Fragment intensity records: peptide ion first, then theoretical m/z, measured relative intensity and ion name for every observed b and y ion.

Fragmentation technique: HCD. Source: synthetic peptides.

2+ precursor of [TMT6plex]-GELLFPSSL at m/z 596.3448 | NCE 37
132.1019 60 y1
219.1339 160 y2
287.1917 10 b1
306.1660 40 y3
403.2187 210 y4
416.2343 190 b2
529.3184 470 b3
550.2871 20 y5
642.4024 999 b4
789.4708 529 b5
973.5556 20 b7

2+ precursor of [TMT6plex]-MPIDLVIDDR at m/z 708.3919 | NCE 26
175.1190 400 y1
290.1459 999 y2
361.2107 629 b1
405.1729 20 y3
518.2569 20 y4
528.2902 30 y9(2+)
571.3475 10 b3
617.3253 10 y5
686.3745 509 b4
730.4094 440 y6
799.4586 90 b5
845.4363 30 y7
898.5269 130 b6
1011.6110 90 b7
1055.5731 669 y9
1126.6379 729 b8
1241.6649 280 b9

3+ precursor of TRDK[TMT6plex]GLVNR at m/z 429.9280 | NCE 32
175.1190 946 y1
258.1561 105 b2
289.1619 53 y2
373.1830 158 b3
388.2303 158 y3
394.2348 105 b5(2+)
450.7769 473 b6(2+)
458.3005 473 y6(2+)
500.3111 315 b7(2+)
501.3144 158 y4
515.8140 999 y7(2+)
557.3325 631 b8(2+)
558.3358 631 y5

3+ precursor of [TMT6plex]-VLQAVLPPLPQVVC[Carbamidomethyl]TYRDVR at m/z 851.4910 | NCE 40
175.1190 310 y1
195.1108 80 y3(2+)
274.1874 619 y2
329.2386 410 b1
389.2143 70 y3
442.3227 250 b2
485.2322 10 y7(2+)
534.7664 10 y8(2+)
570.3813 549 b3
641.4184 999 b4
696.8563 190 y11(2+)
708.3787 20 y5
740.4868 939 b5
753.3983 20 y12(2+)
801.9247 70 y13(2+)
809.4265 20 y6
850.4510 250 y14(2+)
853.5709 619 b6
906.9931 30 y15(2+)
956.5273 20 y16(2+)
969.4571 40 y7
992.0458 20 y17(2+)
1056.0752 20 y18(2+)
1068.5255 30 y8
1112.6172 30 y19(2+)
1167.5939 20 y9
1295.6525 20 y10
1392.7052 90 y11
1505.7893 10 y12
1602.8420 20 y13
1699.8949 40 y14

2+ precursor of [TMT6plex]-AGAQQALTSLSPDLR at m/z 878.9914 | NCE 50
175.1190 779 y1
288.2030 999 y2
301.2073 310 b1
358.2288 410 b2
429.2659 410 b3
500.2827 20 y4
557.3245 380 b4
587.3148 20 y5
685.3831 250 b5
756.4202 130 b6
869.5042 30 b7

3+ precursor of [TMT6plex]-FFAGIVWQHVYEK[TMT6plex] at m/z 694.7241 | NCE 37
376.2757 300 y1
377.2386 80 b1
452.7581 140 y5(2+)
505.3183 260 y2
524.3070 80 b2
595.3442 90 b3
609.8271 10 y7(2+)
652.3656 380 b4
658.3611 110 b9(2+)
659.3613 40 y8(2+)
668.3817 999 y3
707.8953 40 b10(2+)
765.4497 659 b5
767.4501 549 y4
864.5181 739 b6
904.5090 270 y5
1032.5675 50 y6
1050.5974 160 b7
1178.6560 220 b8
1218.6469 40 y7
1317.7153 10 y8

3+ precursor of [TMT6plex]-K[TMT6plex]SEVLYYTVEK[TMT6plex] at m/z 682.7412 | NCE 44
294.2177 20 b1(2+)
337.7337 60 b2(2+)
376.2757 260 y1
402.2550 999 b3(2+)
451.7892 470 b4(2+)
505.3183 240 y2
508.3312 350 b5(2+)
587.4281 50 b1
589.8629 90 b6(2+)
604.3867 110 y3
671.3946 10 b7(2+)
674.4601 20 b2
705.4344 110 y4
803.5027 120 b3
868.4977 60 y5
902.5712 70 b4
1015.6552 40 b5
1031.5610 20 y6
1178.7185 20 b6

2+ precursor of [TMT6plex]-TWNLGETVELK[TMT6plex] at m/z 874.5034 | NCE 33
331.2179 719 b1
376.2757 999 y1
489.3598 739 y2
517.2972 430 b2
618.4024 569 y3
631.3401 879 b3
717.4708 310 y4
744.4242 629 b4
801.4457 220 b5
818.5185 470 y5
930.4882 490 b6
947.5611 90 y6
1004.5825 929 y7
1031.5359 340 b7
1117.6666 430 y8
1130.6044 320 b8
1231.7096 380 y9
1259.6470 639 b9
1372.7310 330 b10
1417.7888 290 y10

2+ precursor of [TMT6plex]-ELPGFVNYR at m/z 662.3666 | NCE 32
175.1190 300 y1
338.1823 60 y2
359.2128 829 b1
426.7218 40 y7(2+)
452.2252 50 y3
472.2969 669 b2
551.2936 40 y4
569.3496 30 b3
626.3711 220 b4
698.3621 30 y5
755.3835 70 y6
773.4395 470 b5
852.4363 999 y7
872.5079 220 b6
965.5203 450 y8
986.5508 230 b7
1149.6141 110 b8

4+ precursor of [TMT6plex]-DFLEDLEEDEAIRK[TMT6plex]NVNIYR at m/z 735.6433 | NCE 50
175.1190 460 y1
338.1823 90 y2
345.1971 999 b1
451.2664 40 y3
492.2656 689 b2
535.6526 10 y11(3+)
565.3093 50 y4
568.3429 20 y7(2+)
605.3496 330 b3
664.3777 40 y5
734.3922 130 b4
778.4206 50 y6
802.9753 20 y11(2+)
849.4192 330 b5
962.5032 30 b6